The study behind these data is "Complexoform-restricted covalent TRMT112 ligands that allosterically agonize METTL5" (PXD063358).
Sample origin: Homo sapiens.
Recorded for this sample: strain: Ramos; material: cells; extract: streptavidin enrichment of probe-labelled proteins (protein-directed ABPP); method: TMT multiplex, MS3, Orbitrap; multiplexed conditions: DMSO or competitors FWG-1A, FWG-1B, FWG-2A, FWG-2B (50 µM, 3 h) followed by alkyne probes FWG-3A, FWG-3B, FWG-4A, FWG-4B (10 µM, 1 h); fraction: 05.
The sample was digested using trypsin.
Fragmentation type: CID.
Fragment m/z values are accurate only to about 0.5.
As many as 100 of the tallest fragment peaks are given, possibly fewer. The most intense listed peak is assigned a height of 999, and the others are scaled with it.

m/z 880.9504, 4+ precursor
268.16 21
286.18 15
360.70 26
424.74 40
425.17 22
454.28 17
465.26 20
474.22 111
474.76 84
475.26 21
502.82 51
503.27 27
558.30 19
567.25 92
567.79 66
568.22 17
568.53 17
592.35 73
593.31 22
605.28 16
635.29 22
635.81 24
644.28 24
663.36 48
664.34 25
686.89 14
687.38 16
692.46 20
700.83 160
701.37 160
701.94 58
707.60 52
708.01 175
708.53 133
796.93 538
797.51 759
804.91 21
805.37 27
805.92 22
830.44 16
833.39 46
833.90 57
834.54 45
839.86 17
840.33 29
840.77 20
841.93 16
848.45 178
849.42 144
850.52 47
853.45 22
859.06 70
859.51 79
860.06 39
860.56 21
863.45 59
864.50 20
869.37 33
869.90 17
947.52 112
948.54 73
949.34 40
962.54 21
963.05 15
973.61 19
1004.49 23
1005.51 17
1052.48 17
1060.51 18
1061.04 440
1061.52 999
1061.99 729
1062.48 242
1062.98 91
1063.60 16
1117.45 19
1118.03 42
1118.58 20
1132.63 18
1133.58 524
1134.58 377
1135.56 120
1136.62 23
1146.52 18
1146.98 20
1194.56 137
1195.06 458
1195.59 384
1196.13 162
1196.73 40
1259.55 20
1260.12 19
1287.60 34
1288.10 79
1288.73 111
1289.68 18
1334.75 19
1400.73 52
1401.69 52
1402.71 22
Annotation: b7^2 = 474.22 | b9^2 = 567.25 | b3 = 592.35 | b3 iso1 = 593.31 | b4 = 663.36 | b4 iso1 = 664.34 | b12^2 = 700.83 | y18^3 = 708.01 | y21^3 = 796.93 | b6 = 848.45 | b7 = 947.52 | b7 iso1 = 948.54 | b8 = 1004.49 | b8 iso1 = 1005.51 | y18^2 = 1061.52 | b9 = 1133.58 | b9 iso1 = 1134.58 | y21^2 = 1195.06 | b12 = 1400.73
Matches:
1. (tmtpro)-GTEAGQVGEPGIPTGEAGPSC(cam)SSASDK(tmtpro)LPR | 90%
Modifications: a TMTpro tag on the N-terminus, carbamidomethylation on C21 and a TMTpro tag on K27 | Elemental formula: C135[13C]14H244N38[15N]4O53S | Intensity explained: 42% | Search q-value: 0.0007 | From protein: Protein phosphatase 1G (PPM1G, O15355) | Organism: Homo sapiens | Precursor neutral mass: 3519.772 Da | Order not shown by the fragments: G1-E3, G5-Q6, P10-I12, P13-R30